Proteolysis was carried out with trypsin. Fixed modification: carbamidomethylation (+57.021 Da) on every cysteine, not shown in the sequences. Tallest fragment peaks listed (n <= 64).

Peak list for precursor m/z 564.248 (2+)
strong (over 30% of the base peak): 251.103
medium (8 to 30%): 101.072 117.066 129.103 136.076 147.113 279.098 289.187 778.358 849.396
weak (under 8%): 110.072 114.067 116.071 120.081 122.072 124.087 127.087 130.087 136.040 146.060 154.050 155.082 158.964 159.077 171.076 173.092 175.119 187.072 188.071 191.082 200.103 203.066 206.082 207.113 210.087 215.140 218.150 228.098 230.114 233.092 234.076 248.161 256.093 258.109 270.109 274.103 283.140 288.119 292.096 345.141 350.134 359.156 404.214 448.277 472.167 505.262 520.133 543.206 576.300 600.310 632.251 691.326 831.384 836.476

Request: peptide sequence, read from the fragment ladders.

The uncharged mass of the precursor at m/z 564.248 (2+) is 1126.481 Da.

The y ions, taken from the C-terminus, build up from water plus a proton (19.018):
y1 147.113: +128.095 = K
y2 218.150: +71.037 = A
y3 289.187: +71.037 = A
y4 404.214: +115.027 = D
y5 505.262: +101.048 = T
y6 576.300: +71.038 = A
y7 691.326: +115.026 = D
y8 778.358: +87.032 = S
y9 849.396: +71.038 = A
Last y ion to whole peptide (MH+): 278.09 = a gap, perhaps D + Y, or F + M, or M + M(+15.99)

b ladder as read from the N-terminus, with a proton (1.007) as the base:
b2 279.098: +278.091 = a gap, perhaps D + Y, or F + M, or M + M(+15.99)
b3 350.134: +71.036 = A

These singly charged ions give only part of the sequence: {278.091}ASDATDAAK.

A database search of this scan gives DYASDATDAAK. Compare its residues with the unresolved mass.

The gap of 278.091 is DY, calculated 278.090.
The peptide's calculated mass is 1126.478 Da.

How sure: 99%
Interpreted peaks:
y1: 147.113
y2: 218.150
y3: 289.187
y4: 404.214
y5: 505.262
y6: 576.300
y7: 691.326
y8: 778.358
y9: 849.396
b2: 279.098
b3: 350.134
y1-H2O: 129.103
y1-NH3: 130.087
y9-H2O: 831.384
a2: 251.103
int. AT-H2O: 155.082
int. AS: 159.077
int. AT: 173.092
int. DA: 187.072
int. SD: 203.066
int. ASD-H2O: 256.093
int. DAA: 258.109
int. DAT-H2O: 270.109
int. ASD: 274.103
int. DAT: 288.119
int. ASDA: 345.141
int. ATDA: 359.156
imm Y: 136.076